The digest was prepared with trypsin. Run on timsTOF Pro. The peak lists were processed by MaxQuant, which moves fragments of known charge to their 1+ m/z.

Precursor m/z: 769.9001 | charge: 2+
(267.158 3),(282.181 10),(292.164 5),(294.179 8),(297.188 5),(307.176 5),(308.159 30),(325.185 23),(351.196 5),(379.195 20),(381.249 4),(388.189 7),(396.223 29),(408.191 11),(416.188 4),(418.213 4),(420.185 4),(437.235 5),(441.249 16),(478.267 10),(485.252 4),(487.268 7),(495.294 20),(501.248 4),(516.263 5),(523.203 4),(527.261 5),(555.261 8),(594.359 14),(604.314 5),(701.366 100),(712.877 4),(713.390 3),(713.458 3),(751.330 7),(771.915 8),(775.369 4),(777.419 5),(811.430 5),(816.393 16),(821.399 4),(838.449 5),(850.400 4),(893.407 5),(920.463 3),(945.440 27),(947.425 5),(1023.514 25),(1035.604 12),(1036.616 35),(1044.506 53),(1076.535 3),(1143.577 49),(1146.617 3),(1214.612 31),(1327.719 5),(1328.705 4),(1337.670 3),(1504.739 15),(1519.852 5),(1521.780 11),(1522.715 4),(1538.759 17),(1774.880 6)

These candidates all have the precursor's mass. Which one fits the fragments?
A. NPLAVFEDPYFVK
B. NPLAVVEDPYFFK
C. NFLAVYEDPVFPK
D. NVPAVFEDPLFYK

The answer is B.

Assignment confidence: firm
Assigned peaks:
y2: 294.179
y3: 441.249
y4: 604.314
y5: 701.366
y6: 816.393
y7: 945.440
y8: 1044.506
y9: 1143.577
y10: 1214.612
y12²⁺: 712.877
b3: 325.185
b4: 396.223
b5: 495.294
b6: 594.359
b3-H2O: 307.176
b3-NH3: 308.159
b4-NH3: 379.195
b5-NH3: 478.267
b8-NH3: 821.399
a3: 297.188
PLA internal: 282.181
PLAV internal: 381.249
PYF internal: 408.191
PYFF internal: 555.261